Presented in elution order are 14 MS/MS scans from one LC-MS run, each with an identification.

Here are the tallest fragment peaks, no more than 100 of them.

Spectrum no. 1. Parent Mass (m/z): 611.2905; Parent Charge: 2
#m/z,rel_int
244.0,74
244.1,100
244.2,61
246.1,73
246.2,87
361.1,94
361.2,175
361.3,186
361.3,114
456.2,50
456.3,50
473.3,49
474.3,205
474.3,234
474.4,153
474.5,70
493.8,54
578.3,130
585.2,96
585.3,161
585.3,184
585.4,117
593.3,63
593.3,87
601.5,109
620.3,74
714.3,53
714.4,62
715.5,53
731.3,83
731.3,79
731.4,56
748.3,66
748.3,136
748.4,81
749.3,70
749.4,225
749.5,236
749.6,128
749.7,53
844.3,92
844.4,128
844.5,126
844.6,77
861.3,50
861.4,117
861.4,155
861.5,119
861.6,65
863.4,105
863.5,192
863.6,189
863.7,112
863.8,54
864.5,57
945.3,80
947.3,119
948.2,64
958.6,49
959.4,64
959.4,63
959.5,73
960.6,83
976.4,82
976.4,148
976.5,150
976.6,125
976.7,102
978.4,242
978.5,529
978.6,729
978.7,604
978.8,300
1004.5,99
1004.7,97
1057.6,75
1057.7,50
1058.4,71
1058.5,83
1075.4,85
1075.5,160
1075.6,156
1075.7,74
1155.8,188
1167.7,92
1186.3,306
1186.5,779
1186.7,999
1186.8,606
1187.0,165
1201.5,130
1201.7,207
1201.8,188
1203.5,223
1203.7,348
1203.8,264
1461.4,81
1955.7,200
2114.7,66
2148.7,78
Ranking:
1. DQDNFQLDVK 90%
Chemical formula: C52H80N14O20
Stretches of unproven order: D1-Q2
Explained peaks:
244.1 → b2
246.2 → y2
361.3 → y3
456.2 → b4-NH3
473.3 → b4
474.3 → y4
585.3 → y5-NH3
620.3 → b5
731.3 → b6-NH3
748.3 → b6
749.5 → y6
844.4 → b7-NH3
861.4 → b7
863.5 → y7
958.6 → b8-H2O
959.5 → b8-NH3
960.6 → y8-H2O
976.5 → b8
978.6 → y8
1057.6 → b9-H2O
1058.5 → b9-NH3
1075.5 → b9

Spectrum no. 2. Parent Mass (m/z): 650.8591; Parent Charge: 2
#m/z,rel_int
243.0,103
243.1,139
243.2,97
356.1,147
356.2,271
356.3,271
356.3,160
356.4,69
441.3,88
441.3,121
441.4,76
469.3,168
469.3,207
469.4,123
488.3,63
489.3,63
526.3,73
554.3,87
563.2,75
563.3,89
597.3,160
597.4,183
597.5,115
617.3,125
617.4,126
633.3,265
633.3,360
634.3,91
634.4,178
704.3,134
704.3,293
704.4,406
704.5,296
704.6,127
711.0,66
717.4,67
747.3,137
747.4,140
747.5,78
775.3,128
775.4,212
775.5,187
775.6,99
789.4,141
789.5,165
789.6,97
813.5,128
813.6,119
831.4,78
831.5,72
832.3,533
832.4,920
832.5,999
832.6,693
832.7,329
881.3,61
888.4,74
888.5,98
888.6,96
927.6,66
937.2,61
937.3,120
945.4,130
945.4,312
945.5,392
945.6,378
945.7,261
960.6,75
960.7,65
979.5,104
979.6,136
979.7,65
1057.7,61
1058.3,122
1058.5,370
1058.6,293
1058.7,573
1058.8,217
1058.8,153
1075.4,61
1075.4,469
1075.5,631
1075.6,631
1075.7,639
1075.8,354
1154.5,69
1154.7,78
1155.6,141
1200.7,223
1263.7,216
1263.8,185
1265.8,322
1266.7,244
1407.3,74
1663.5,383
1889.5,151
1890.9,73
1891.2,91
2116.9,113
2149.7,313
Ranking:
1. IEIIGASENNLK 90%
Chemical formula: C56H97N15O20
Stretches of unproven order: I1-E2, N9-L11
Explained peaks:
243.1 → b2
356.3 → b3
441.3 → a4
469.3 → b4
488.3 → y4
526.3 → b5
597.4 → b6
617.4 → y5
704.4 → y6
775.4 → y7
813.5 → b8
832.5 → y8
945.5 → y9
1058.7 → y10
1154.7 → b11

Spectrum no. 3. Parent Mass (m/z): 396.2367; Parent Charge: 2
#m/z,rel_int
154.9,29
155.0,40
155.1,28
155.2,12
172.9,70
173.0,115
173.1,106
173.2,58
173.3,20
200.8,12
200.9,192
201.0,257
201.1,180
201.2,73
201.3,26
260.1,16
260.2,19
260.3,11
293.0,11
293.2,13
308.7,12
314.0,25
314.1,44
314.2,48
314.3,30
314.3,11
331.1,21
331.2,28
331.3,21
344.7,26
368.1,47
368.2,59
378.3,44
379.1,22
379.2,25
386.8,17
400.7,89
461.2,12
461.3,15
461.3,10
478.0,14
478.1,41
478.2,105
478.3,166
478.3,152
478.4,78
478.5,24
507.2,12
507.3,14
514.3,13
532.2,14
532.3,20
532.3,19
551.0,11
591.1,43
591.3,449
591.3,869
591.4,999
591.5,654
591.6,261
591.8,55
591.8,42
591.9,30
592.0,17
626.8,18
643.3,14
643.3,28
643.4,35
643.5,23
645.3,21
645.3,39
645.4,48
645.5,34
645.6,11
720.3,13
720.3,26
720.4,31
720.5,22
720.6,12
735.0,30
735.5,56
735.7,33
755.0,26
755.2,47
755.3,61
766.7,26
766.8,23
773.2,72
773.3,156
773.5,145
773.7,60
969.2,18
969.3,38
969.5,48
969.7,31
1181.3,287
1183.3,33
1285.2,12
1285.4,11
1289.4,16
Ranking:
1. AELFALK 99%
Chemical formula: C38H62N8O10
Stretches of unproven order: none
Explained peaks:
173.0 → a2
201.0 → b2
331.2 → y3
478.3 → y4
532.3 → b5
591.4 → y5
645.4 → b6
720.4 → y6

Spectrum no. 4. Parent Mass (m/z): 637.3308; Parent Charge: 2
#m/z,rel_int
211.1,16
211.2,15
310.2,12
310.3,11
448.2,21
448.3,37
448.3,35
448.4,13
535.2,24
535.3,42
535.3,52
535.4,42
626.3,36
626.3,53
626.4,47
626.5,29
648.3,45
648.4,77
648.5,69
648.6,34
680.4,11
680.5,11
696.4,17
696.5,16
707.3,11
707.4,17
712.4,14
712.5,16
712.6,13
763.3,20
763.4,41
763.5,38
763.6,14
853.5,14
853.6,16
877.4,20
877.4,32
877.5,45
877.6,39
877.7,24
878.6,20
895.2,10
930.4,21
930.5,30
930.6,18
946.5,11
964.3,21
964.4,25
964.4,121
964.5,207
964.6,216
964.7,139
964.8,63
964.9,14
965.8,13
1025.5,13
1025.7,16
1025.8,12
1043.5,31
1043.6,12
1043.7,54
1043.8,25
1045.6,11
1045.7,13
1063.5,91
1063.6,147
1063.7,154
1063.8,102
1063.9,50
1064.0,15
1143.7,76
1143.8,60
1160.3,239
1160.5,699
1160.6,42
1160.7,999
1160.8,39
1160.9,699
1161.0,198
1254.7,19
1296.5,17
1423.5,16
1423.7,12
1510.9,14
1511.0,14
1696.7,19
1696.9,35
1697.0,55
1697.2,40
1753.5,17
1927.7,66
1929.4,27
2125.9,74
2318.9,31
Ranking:
1. IPVSNDLSSWR 90%
Chemical formula: C56H88N16O18
Stretches of unproven order: S9-R11
Explained peaks:
448.3 → y3
535.3 → y4
626.3 → b6
648.4 → y5
763.4 → y6
877.5 → y7
964.6 → y8
1063.7 → y9
1143.7 → y10-NH3
1160.7 → y10

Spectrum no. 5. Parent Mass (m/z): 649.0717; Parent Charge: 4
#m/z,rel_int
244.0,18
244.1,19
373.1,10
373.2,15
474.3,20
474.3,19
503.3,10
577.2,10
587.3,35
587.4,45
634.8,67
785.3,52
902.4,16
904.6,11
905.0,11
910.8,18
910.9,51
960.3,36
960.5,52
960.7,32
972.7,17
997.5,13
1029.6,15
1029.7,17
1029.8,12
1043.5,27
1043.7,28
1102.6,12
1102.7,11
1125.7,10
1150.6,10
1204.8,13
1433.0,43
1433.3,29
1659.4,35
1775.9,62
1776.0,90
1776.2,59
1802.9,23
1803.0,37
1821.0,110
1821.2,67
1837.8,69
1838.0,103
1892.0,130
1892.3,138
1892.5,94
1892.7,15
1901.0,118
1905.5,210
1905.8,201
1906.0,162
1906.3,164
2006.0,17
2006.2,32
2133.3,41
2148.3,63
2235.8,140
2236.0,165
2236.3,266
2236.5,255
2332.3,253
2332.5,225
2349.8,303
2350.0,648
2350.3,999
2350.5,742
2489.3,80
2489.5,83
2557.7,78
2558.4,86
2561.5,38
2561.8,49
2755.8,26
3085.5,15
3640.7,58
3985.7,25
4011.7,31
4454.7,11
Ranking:
1. DQNSQEAHESIRPTNIWLTPEK 90%
Chemical formula: C111H173N33O39
Stretches of unproven order: D1-Q2, S4-E6, H8-W17, T19-K22
Explained peaks:
244.1 → b2
474.3 → y4
587.4 → y5
1821.2 → y15
1892.3 → y16
2236.3 → y19
2332.3 → y20-H2O
2350.3 → y20

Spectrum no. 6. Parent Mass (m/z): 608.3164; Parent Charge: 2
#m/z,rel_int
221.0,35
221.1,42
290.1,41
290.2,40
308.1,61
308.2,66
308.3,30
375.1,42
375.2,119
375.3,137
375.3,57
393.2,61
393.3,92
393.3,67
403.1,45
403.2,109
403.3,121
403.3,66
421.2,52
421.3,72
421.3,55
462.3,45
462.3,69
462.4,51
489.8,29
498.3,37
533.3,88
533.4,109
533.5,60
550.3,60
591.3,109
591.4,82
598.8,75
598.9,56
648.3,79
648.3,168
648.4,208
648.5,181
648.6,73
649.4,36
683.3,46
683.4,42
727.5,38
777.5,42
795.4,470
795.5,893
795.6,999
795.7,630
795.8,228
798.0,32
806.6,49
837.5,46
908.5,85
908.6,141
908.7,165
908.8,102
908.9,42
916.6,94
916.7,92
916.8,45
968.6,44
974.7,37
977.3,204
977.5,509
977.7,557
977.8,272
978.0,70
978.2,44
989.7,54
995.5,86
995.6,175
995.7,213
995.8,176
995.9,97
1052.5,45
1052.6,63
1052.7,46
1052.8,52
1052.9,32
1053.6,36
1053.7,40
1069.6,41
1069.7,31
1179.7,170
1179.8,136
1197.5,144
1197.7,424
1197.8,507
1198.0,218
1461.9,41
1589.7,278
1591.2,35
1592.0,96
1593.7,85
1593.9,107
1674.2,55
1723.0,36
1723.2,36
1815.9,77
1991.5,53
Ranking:
1. YGSIFDATLTK 90%
Chemical formula: C56H86N12O18
Stretches of unproven order: T8-L9
Explained peaks:
221.1 → b2
290.2 → b3-H2O
308.2 → b3
393.3 → a4
403.3 → b4-H2O
421.3 → b4
462.3 → y4
533.4 → y5
550.3 → b5-H2O
648.4 → y6
683.3 → b6
777.5 → y7-H2O
795.6 → y7
837.5 → b8-H2O
908.7 → y8
968.6 → b9
995.7 → y9
1052.8 → y10
1069.6 → b10

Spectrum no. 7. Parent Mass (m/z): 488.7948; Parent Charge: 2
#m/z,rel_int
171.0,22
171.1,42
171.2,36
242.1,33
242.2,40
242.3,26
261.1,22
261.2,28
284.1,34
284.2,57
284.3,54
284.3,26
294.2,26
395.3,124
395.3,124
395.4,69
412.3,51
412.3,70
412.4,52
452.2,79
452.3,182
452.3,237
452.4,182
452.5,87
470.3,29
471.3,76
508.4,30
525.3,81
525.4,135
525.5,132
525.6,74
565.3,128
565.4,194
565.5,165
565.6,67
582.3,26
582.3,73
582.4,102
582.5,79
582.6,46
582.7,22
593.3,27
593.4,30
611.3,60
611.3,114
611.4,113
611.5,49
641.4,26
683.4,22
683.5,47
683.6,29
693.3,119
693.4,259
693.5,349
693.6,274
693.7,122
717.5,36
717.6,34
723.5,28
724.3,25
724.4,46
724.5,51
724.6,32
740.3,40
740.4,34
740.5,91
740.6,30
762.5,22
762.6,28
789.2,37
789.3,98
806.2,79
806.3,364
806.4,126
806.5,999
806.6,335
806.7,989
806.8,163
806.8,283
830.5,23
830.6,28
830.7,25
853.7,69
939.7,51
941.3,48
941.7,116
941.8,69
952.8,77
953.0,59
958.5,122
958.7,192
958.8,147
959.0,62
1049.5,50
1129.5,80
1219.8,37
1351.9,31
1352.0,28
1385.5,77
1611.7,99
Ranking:
1. GIIQIGTFK 99%
Chemical formula: C46H77N11O12
Stretches of unproven order: G1-I2
Explained peaks:
171.1 → b2
284.2 → b3
294.2 → y2
395.3 → y3
412.3 → b4
452.3 → y4
508.4 → b5-NH3
525.4 → b5
565.4 → y5
582.4 → b6
683.5 → b7
693.5 → y6
806.5 → y7
830.6 → b8

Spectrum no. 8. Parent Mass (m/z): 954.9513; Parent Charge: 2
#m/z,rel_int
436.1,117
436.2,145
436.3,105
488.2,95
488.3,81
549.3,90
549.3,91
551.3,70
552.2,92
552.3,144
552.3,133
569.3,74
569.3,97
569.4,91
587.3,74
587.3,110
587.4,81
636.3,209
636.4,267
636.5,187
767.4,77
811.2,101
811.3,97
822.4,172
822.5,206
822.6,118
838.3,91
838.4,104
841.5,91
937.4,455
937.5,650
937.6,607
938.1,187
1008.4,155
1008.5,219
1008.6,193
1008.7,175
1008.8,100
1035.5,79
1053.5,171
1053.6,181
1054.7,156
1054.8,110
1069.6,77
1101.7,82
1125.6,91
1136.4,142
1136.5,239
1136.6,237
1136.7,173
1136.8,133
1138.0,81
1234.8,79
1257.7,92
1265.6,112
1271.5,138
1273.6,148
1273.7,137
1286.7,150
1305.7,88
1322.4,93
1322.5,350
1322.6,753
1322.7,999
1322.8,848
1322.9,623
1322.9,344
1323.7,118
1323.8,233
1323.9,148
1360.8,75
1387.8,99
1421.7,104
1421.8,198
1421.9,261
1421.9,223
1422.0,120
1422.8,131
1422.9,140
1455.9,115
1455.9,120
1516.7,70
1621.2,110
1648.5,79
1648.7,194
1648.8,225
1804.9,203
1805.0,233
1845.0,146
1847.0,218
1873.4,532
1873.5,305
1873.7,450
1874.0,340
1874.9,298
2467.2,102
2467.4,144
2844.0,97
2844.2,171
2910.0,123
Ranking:
1. DGTTLVGEQADWSISSSR 90%
Chemical formula: C79H125N23O32
Stretches of unproven order: D1-L5, S15-R18
Explained peaks:
436.2 → y4
488.2 → b5
549.3 → y5
569.3 → b6-H2O
587.3 → b6
636.4 → y6
822.5 → y7
937.5 → y8
1008.5 → y9
1069.6 → b11-H2O
1136.5 → y10
1265.6 → y11
1273.6 → b12
1305.7 → y12-NH3
1322.7 → y12
1360.8 → b13
1421.9 → y13
1455.9 → b14-H2O
1516.7 → y14-H2O

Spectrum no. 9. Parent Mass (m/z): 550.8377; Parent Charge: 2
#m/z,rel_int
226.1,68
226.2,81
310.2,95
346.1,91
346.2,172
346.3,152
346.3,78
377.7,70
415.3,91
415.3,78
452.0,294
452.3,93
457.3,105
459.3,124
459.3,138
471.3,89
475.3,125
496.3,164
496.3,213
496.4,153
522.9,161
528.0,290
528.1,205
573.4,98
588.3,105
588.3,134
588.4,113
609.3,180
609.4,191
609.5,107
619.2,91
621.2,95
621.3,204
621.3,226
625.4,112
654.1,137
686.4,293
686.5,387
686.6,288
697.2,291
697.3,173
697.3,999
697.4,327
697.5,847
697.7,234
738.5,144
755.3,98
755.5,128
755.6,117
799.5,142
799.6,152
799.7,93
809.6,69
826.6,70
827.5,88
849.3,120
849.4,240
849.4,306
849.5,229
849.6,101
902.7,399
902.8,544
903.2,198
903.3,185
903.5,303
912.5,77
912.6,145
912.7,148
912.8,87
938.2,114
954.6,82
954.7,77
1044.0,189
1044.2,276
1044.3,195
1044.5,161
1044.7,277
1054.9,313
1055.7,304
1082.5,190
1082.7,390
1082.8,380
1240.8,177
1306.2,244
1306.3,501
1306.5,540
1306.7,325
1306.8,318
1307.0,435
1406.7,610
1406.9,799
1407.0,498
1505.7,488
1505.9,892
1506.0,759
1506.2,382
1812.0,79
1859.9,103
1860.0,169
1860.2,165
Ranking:
1. STLLNIIAQK 90%
Chemical formula: C49H89N13O15
Stretches of unproven order: S1-T2, N5-I6
Explained peaks:
346.2 → y3
415.3 → b4
459.3 → y4
625.4 → b6-NH3
686.5 → y6
738.5 → b7-NH3
755.5 → b7
799.6 → y7
809.6 → b8-NH3
826.6 → b8
912.7 → y8
954.6 → b9

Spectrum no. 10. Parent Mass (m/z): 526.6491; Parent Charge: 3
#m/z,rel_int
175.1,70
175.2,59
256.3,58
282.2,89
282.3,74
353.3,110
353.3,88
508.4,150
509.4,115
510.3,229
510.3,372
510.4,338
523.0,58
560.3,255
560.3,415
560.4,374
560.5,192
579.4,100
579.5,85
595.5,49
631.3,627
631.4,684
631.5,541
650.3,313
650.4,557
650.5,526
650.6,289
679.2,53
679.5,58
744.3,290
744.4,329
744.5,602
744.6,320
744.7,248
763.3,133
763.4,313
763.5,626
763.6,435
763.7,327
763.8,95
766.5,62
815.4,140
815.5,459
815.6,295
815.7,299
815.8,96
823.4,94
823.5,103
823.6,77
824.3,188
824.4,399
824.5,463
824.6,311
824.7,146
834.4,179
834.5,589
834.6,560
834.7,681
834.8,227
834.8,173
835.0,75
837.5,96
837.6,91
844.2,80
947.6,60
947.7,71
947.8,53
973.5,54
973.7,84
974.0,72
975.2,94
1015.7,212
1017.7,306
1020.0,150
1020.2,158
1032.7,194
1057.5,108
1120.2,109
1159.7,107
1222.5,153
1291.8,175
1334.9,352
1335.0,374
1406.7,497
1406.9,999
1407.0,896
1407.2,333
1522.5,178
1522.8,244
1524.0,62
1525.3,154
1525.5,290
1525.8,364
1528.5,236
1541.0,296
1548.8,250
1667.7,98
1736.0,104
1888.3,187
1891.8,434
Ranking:
1. [Gln->pyro-Glu]-QRVVIAIALAC[Carbamidomethyl]RPK 90%
Chemical formula: C70H124N22O17S
Stretches of unproven order: Q1-I5, C11-R12, P13-K14
Explained peaks:
175.2 → b3-H2O²⁺
510.3 → b10²⁺
560.3 → y4
579.4 → b5
631.4 → y5
650.4 → b6
744.5 → y6
763.5 → b7
815.5 → y7
834.7 → b8
947.7 → b9
1334.9 → b12

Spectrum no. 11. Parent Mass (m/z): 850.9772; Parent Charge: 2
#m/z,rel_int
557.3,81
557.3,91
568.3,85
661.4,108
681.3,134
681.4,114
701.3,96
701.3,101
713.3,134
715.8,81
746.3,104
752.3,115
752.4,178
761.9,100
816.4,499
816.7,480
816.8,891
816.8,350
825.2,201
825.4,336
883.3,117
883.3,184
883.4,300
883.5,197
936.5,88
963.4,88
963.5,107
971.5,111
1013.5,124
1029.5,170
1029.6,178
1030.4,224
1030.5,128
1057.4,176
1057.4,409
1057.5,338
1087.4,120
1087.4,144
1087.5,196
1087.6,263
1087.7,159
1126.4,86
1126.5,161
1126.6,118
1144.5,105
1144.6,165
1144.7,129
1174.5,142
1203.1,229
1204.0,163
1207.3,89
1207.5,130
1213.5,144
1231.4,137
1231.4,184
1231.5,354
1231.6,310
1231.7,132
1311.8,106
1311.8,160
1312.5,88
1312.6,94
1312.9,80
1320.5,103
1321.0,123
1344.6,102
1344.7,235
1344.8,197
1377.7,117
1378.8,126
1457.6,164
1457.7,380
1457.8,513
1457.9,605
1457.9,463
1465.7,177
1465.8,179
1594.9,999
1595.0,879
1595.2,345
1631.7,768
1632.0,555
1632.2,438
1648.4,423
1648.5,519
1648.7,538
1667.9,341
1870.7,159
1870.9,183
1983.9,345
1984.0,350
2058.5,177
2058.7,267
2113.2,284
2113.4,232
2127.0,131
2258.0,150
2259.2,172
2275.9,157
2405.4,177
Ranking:
1. YPEKDILGIDTVIPK 90%
Chemical formula: C79H129N17O24
Stretches of unproven order: Y1-E3, K4-I6, L7-I9, T11-V12, P14-K15
Explained peaks:
557.3 → y5
746.3 → b6
1029.6 → b9
1126.5 → b10-H2O
1144.6 → b10
1311.8 → y12
1344.7 → b12
1457.9 → b13

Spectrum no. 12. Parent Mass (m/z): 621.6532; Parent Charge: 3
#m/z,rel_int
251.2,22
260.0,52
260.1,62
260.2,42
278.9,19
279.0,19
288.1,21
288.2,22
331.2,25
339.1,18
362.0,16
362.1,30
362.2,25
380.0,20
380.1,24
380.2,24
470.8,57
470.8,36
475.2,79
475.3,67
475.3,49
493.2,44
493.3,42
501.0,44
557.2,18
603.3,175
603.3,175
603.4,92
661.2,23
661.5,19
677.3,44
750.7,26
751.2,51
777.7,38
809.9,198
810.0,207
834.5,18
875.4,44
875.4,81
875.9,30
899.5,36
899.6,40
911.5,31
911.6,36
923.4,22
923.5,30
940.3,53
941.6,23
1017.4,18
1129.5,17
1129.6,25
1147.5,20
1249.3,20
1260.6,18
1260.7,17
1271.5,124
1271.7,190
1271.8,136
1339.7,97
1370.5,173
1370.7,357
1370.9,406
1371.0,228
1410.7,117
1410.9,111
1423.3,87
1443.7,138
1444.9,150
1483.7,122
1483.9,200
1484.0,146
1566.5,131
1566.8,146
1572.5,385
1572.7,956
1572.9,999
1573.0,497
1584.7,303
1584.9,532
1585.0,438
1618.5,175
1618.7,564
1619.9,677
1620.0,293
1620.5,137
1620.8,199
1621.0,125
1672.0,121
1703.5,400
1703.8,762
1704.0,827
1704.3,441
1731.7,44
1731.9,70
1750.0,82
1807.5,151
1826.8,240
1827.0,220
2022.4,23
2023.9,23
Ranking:
1. DYTIVMVTHSLQQATR 90%
Chemical formula: C80H131N23O26S
Stretches of unproven order: D1-Y2, M6-T8, H9-S10, Q12-R16
Explained peaks:
251.2 → a2
380.2 → b3
470.8 → y8²⁺
493.2 → b4
603.3 → y5
923.5 → b8
940.3 → y8
1129.6 → b10-H2O
1147.5 → b10
1260.6 → b11
1271.7 → y11
1370.9 → y12
1483.9 → y13
1584.9 → y14

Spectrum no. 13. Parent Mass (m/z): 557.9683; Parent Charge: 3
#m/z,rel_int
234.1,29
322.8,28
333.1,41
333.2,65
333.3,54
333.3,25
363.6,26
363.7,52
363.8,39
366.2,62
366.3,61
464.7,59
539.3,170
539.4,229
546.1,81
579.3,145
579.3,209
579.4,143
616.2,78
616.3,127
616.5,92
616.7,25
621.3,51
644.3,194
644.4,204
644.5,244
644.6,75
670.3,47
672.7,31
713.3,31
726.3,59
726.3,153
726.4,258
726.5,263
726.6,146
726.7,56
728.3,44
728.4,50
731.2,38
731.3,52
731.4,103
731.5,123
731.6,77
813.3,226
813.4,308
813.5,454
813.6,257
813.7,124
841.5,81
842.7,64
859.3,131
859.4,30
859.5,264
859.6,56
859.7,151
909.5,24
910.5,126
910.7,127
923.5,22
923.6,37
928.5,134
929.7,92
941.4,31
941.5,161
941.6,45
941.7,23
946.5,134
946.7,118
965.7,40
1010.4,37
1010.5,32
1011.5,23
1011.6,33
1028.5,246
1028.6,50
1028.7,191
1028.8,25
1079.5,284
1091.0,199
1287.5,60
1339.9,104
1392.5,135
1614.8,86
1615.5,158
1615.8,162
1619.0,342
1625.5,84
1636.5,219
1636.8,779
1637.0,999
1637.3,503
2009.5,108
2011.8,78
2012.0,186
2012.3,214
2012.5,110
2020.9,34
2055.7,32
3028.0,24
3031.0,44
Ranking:
1. IRNFLSQSFFVGEK 99%
Chemical formula: C78H118N20O21
Stretches of unproven order: I1-L5, F10-V11, G12-K14
Explained peaks:
322.8 → b5²⁺
333.2 → y3
363.7 → y6²⁺
579.3 → y5
616.3 → a5
644.5 → b5
670.3 → b11²⁺
713.3 → b6-H2O
726.5 → y6
731.5 → b6
813.5 → y7
841.5 → b7-H2O
859.5 → b7
923.6 → y8-H2O
928.5 → b8-H2O
929.7 → b8-H2O M+1
941.5 → y8
946.5 → b8
1010.4 → y9-H2O
1028.5 → y9
1339.9 → b11

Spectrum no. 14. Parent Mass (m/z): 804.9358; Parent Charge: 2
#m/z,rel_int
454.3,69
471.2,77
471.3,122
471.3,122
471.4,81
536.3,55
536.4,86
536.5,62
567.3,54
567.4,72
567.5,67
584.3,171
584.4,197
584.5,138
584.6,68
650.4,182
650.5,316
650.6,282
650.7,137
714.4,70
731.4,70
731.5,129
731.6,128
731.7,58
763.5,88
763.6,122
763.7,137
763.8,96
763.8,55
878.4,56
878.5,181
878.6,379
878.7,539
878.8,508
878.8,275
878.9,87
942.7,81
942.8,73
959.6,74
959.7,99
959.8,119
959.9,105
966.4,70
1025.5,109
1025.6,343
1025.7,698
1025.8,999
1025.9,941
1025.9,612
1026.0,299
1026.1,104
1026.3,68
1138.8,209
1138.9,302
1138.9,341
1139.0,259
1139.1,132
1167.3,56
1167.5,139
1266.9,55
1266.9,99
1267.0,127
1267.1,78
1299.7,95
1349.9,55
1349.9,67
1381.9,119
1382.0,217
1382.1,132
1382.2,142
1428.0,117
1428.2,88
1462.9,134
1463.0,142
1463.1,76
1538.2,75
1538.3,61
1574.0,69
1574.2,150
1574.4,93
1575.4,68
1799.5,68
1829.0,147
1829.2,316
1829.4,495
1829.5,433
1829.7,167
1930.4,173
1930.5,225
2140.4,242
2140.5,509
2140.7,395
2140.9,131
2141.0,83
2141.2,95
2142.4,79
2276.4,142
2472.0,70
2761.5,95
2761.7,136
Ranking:
1. INDQLFDINYLIK 90%
Chemical formula: C75H117N17O22
Stretches of unproven order: I1-N2, Y10-L11
Explained peaks:
454.3 → b4-NH3
471.3 → b4
536.4 → y4
567.4 → b5-NH3
584.4 → b5
650.5 → y5
714.4 → b6-NH3
731.5 → b6
763.7 → y6
878.7 → y7
942.7 → b8-NH3
959.8 → b8
1025.8 → y8
1138.9 → y9
1267.0 → y10
1349.9 → b11
1382.0 → y11
1463.0 → b12

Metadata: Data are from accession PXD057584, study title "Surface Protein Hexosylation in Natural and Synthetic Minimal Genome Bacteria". Organisms in this study: Mycoplasmoides genitalium G37 and Mycoplasma mycoides subsp. capri str. GM12. Conditions of this sample: strain: JCVI-Syn3A; material: membrane-enriched cell fraction; genotype: synthetic minimal genome; medium: SP4 medium with 3 mg/mL maltose; time: stationary phase; extract: trypsin/Lys-C digest, C18 cleanup. Digestion protease: trypsin. The mass spectrometer used for acquisition was LTQ Orbitrap Velos Pro. Fragment m/z values are accurate only to about 0.5.